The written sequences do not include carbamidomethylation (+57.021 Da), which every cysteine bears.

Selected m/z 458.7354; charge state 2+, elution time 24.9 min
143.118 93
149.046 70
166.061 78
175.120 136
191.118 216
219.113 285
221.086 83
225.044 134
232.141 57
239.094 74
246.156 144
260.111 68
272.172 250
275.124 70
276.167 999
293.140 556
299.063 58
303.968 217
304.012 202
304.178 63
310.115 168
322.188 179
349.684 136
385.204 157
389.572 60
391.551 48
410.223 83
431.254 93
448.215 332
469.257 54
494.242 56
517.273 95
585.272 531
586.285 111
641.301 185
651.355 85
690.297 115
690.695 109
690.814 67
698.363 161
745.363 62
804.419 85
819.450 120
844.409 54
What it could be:
  FAIHGDTR - 99%
Modifications: none
Elemental formula: C40H61N13O12
Matched intensity: 58%
Source protein: Tubulin polymerization-promoting protein isoform X1 (tppp, A0AC58HI32)
Stretches of unproven order: G5-D6
Annotated peaks: y2 at 276.167 | y5(2+) at 293.140 | y5 at 585.272 | y4 at 448.215 | b2 at 219.113 | a2 at 191.118 | b6 at 641.301 | int(AIH) at 322.188 | int(HGD) at 310.115 | y6 at 698.363 | y7(2+) at 385.204 | y6(2+) at 349.684 | y1 at 175.120 | b4 at 469.257

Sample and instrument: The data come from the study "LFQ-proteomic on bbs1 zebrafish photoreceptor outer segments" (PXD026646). This one is from Danio rerio. The digestion used trypsin. Acquisition details: instrument Q Exactive HF, fragmentation HCD.